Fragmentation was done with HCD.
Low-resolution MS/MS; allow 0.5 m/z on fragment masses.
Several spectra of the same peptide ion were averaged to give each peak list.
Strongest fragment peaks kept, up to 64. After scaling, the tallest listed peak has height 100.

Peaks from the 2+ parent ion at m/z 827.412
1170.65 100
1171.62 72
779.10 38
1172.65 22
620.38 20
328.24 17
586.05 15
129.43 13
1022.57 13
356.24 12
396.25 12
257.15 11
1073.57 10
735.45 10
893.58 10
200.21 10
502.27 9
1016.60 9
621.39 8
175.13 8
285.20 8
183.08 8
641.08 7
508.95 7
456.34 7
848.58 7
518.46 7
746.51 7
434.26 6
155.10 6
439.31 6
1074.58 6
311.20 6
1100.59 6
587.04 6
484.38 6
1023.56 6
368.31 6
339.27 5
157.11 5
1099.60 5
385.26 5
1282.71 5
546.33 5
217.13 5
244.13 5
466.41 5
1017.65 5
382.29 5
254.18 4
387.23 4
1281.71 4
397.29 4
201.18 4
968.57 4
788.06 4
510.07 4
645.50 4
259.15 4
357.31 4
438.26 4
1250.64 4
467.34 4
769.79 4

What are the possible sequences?
GVAGAQPGPALDWMQR
Assignment confidence: 0.99
Competing matches: nothing close

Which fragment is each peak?
175.13 is y(1), 434.26 is y(3), 620.38 is y(4), 848.58 is y(6), 1016.60 is y(8), 508.95 is y(8) 2+, 1073.57 is y(9), 1170.65 is y(10), 586.05 is y(10) 2+, 157.11 is b(2), 356.24 is b(5), 484.38 is b(6), 1281.71 is y(11)-NH3, 339.27 is b(5)-NH3, 466.41 is b(6)-H2O, 200.21 is a(3), 257.15 is a(4), 328.24 is a(5), 456.34 is a(6), 735.45 is b(9) or y(5), 357.31 is b(5) M+1, 1074.58 is y(9) M+1, 1171.62 is y(10) M+1

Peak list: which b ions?
b2, b5 and b6.

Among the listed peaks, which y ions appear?
y1, y3, y4, y6, y8, y9 and y10.

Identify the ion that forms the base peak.
The ion at m/z 1170.65 is y(10), corresponding to the last 10 residues (PGPALDWMQR), charge 1+.